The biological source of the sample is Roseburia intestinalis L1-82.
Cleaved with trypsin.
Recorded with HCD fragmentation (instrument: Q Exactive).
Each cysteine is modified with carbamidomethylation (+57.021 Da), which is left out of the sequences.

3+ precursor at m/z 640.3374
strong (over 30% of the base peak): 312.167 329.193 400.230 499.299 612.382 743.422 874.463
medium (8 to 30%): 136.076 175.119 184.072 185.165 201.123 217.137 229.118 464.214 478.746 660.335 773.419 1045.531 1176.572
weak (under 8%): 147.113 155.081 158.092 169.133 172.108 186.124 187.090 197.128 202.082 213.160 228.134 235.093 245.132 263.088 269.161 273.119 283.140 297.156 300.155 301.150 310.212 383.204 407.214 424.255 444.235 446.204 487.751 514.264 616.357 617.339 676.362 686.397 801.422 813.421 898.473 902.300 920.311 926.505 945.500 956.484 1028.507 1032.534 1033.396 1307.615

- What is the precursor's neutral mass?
  Computed: 1917.990 Da. Method: (m/z − 1.00728) × 3.

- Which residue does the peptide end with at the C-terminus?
  Arginine, i.e. R.

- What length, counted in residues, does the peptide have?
  Residue count: 18.

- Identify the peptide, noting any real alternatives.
  DGKYPVLNSAMMLVAPGR
Probability correct: 99%

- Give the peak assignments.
  136.076 [imm(Y)], 155.081 [int(PG)], 158.092 [y1-NH3], 169.133 [int(PV-CO)], 175.119 [y1], 184.072 [int(NS-H2O)], 185.165 [int(VL-CO)], 186.124 [int(GK)], 197.128 [int(PV)], 202.082 [int(NS)], 213.160 [int(VL)], 217.137 [int(ML-CO)], 228.134 [int(LN)], 235.093 [int(MM-CO)], 245.132 [int(ML)], 263.088 [int(MM)], 273.119 [int(NSA)], 283.140 [b3-H2O], 301.150 [b3], 310.212 [int(PVL)], 312.167 [y3-NH3], 329.193 [y3], 383.204 [y4-NH3], 400.230 [y4], 424.255 [int(PVLN)], 444.235 [b8++], 446.204 [b4-H2O], 464.214 [b4], 478.746 [b9-H2O++], 487.751 [b9++], 499.299 [y5], 514.264 [b10-H2O++], 612.382 [y6], 660.335 [b6], 743.422 [y7], 773.419 [b7], 874.463 [y8], 945.500 [y9], 956.484 [b9-H2O], 1028.507 [b10-NH3], 1032.534 [y10], 1045.531 [b10], 1176.572 [b11], 1307.615 [b12]

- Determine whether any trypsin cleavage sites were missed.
  Uncut after K3; total 1.

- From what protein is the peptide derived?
  DUF2961 domain-containing protein (RIL182_02966, A0AAQ2UCZ2), residues 106 to 123 (not unique: other genes encoding it, 1).